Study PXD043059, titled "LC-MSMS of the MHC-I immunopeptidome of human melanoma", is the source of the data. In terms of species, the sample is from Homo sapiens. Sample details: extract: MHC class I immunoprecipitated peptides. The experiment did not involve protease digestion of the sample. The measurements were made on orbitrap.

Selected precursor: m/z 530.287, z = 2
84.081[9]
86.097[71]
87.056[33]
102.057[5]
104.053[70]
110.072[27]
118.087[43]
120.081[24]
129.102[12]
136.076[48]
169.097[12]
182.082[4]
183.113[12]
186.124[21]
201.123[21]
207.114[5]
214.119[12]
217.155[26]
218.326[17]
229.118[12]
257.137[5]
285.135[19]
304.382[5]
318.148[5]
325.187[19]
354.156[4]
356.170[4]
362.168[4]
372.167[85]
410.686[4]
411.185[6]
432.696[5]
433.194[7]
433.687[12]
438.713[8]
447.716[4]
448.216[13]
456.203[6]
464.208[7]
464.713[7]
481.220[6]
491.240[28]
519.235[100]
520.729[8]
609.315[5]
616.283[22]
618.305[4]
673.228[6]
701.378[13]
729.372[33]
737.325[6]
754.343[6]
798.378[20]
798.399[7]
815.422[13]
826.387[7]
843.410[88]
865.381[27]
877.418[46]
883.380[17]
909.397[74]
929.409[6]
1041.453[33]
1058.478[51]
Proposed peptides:
1. YAHFPINVV, confident
PTMs: none
Molecular formula: C52H74N12O12
Theoretical neutral mass: 1058.5549 Da
Matched intensity: 56%
Bonds covered: 6 of 8
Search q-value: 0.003
Organism: Homo sapiens
Order not fixed by the main ion series: Y1-H3
Assignments:
- immonium L/I, 86.097
- immonium N, 87.056
- immonium H, 110.072
- y1, 118.087
- immonium F, 120.081
- immonium Y, 136.076
- internal NV-CO, 186.124
- a2, 207.114
- internal NV, 214.119
- y2, 217.155
- internal HF, 285.135
- internal PIN, 325.187
- b3-H2O, 354.156
- internal AHF, 356.170
- b3, 372.167
- a4, 491.240
- b4, 519.235
- b5, 616.283
- a6, 701.378
- b6, 729.372
- a7, 815.422
- b7-NH3, 826.387
- b7, 843.410